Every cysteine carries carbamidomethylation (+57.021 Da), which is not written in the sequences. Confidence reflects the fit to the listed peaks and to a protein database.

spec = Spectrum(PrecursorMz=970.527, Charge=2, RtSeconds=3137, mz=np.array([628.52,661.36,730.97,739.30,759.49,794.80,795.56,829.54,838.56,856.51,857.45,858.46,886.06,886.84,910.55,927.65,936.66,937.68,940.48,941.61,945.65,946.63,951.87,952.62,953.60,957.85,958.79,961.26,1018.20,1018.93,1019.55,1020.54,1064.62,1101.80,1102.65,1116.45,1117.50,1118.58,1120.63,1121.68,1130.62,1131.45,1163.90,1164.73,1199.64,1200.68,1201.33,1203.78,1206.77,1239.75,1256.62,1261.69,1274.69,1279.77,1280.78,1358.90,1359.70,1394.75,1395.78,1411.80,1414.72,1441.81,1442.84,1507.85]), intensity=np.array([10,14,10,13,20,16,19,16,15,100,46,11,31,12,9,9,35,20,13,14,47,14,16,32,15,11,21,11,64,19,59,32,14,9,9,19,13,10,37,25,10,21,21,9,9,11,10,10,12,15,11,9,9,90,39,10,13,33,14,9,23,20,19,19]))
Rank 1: YGIVLDPQLEALVGTHSK
Confidence: probable
Modified residues: none
Share of listed intensity explained: 19%
Bond coverage: 7 of 17
Source protein: non-specific serine/threonine protein kinase (CHLRE_14g619166v5, A0A2K3CXV1)
Organism: Chlamydomonas reinhardtii
Order not fixed by the main ion series: Y1-V4, P7-L9, E10-A11, G14-K18
Annotated peaks: 1279.77 -> y_12; 1280.78 -> y_12 iso1; 1394.75 -> y_13; 1507.85 -> y_14; 1395.78 -> y_13 iso1; 661.36 -> b_6; 941.61 -> y_9; 628.52 -> y_6; 1199.64 -> b_11; 1261.69 -> y_12-H2O; 1411.80 -> b_13

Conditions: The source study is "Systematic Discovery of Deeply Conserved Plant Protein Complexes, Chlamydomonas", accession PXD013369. The biological material was derived from Chlamydomonas reinhardtii. Sample details: run type: fraction series; material: whole cells; fraction: 50. Protease: trypsin. The peptide ions were fragmented by CID. Fragments were measured at unit resolution, so match them within 0.5 m/z.